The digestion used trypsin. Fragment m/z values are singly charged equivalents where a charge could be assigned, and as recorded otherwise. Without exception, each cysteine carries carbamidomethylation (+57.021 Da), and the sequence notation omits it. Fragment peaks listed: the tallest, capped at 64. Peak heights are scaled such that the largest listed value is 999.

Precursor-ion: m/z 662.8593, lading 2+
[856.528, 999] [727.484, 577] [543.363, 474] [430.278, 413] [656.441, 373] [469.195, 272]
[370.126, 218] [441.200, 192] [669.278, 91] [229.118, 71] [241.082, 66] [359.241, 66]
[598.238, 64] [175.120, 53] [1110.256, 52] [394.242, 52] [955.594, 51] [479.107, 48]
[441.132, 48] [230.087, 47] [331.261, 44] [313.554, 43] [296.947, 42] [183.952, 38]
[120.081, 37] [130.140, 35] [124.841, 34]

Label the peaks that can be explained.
{"y1 +R": 175.120, "y3 +AL": 359.241, "y4 +A": 430.278, "y5 +I": 543.363, "y6 +L": 656.441, "y7 +A": 727.484, "y8 +E": 856.528, "y9 +V": 955.594, "b2 +(pyro)-QE": 241.082, "b3 +E": 370.126, "b4 +V": 469.195, "b5 +E": 598.238, "b6 +A": 669.278, "a4": 441.200, "internal EV": 229.118}

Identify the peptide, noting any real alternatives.
  (pyro)-QEEVEALIAALR [99%]

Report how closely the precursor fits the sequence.
Computed m/z 662.8590, giving +0.5 ppm error.

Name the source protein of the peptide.
LOW QUALITY PROTEIN: nuclear pore complex protein Nup205 (LOC113493667, A0A7E5VGK5, Trichoplusia ni), residues 588 to 599.